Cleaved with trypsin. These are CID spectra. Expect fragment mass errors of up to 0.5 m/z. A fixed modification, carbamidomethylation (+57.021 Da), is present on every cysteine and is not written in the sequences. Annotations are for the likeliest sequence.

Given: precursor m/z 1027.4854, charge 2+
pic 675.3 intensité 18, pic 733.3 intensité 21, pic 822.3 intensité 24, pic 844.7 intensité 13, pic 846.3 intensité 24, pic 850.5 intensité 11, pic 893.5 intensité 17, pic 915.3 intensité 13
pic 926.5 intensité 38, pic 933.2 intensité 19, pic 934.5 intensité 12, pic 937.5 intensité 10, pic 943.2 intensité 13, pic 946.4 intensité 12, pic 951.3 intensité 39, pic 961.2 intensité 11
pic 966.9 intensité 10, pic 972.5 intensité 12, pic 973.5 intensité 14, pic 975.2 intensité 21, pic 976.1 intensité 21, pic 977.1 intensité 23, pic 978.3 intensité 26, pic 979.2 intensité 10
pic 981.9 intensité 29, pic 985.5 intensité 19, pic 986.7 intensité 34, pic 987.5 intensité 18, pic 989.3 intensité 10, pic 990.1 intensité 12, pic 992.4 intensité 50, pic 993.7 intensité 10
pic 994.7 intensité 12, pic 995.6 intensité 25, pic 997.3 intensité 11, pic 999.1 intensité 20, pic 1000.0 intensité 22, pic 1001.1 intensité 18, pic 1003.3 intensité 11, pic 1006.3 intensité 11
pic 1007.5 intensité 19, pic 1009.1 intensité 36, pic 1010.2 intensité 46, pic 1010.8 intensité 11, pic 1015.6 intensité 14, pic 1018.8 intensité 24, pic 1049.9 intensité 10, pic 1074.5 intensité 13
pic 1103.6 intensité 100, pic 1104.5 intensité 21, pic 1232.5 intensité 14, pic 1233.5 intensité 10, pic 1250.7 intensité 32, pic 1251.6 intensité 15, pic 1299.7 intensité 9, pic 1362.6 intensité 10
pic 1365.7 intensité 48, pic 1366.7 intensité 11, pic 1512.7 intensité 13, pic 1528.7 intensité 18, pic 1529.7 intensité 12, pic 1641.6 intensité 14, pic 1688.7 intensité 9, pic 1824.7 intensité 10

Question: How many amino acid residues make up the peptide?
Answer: 17 amino acid residues.

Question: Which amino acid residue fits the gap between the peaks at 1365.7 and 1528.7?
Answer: The observed gap, 163.0, agrees with the residue mass of tyrosine (Y), 163.1.

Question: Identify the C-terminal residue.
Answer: K, that is, lysine.

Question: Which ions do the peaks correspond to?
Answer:
675.3 → y(6)
822.3 → y(7) +F
893.5 → y(8) +A
1103.6 → y(10) +PL
1250.7 → y(11) +F
1365.7 → y(12) +D
1528.7 → y(13) +Y
1688.7 → y(14) +C
926.5 → y(15)++ +Y
977.1 → y(16)++ +T
951.3 → b(7)
1232.5 → b(10) +PLA
933.2 → b(7)-H2O
1104.5 → y(10) isotope
1233.5 → b(10) isotope
1251.6 → y(11) isotope
1366.7 → y(12) isotope
1529.7 → y(13) isotope

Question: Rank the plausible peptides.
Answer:
1. TTYCYDFPLAFETAVQK - confident

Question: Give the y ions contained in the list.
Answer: y6, y7, y8, y10, y11, y12, y13, y14, y15 and y16.

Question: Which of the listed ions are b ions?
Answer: b7 and b10.

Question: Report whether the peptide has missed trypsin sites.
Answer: No, none.

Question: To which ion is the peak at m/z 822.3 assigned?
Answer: m/z 822.3: y(7), the last 7 residues (FETAVQK), charge 1+.